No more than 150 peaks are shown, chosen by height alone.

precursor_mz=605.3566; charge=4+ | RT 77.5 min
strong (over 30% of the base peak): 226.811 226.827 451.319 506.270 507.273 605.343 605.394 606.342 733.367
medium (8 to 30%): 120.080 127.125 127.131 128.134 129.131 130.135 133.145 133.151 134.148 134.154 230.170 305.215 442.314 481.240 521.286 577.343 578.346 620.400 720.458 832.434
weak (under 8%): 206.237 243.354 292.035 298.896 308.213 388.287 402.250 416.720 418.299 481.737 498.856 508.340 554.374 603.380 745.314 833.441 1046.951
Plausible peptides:
1) (+304.21)-SEPDVFSLDQLK(+304.21)K(+304.21), very high
Modifications: a TMTpro tag on the N-terminus, a TMTpro tag on K12 and a TMTpro tag on K13
Molecular formula: C91[13C]21H183N19[15N]6O32
Theoretical neutral mass: 2417.3988 Da
Precursor error: -0.6 ppm
Backbone bonds with an ion: 8 of 12
Protein match: EVE domain-containing protein (Bd1315, Q6MNE3)
Measured neutral mass: 2417.397 Da
Order not fixed by the main ion series: S1-E2, P3-D4, S7-L8, D9-Q10
What each peak is: b(4) 733.37; y(1) 451.32; reporter ion 134.15; reporter ion 127.13; reporter ion 133.15; reporter ion 134.15; reporter ion 128.13; y(5)(2+) 620.40; y(2)(2+) 442.31; reporter ion 129.13; b(2) 521.29; imm. F 120.08; reporter ion 130.14; reporter ion 133.15; b(5) 832.43; whole tag 305.22; reporter ion 127.13; y(7)(2+) 720.46; y(4)-NH3(2+) 554.37; y(3)(2+) 498.86; b(5) isotope 833.44

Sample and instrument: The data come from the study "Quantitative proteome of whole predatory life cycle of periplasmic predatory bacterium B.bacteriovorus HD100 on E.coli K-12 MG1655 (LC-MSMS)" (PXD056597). Origin (species): Bdellovibrio bacteriovorus HD100. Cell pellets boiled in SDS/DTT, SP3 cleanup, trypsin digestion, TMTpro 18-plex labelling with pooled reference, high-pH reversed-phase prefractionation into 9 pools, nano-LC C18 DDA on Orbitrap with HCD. Digest: trypsin. The mass spectrometer was Orbitrap Fusion Lumos.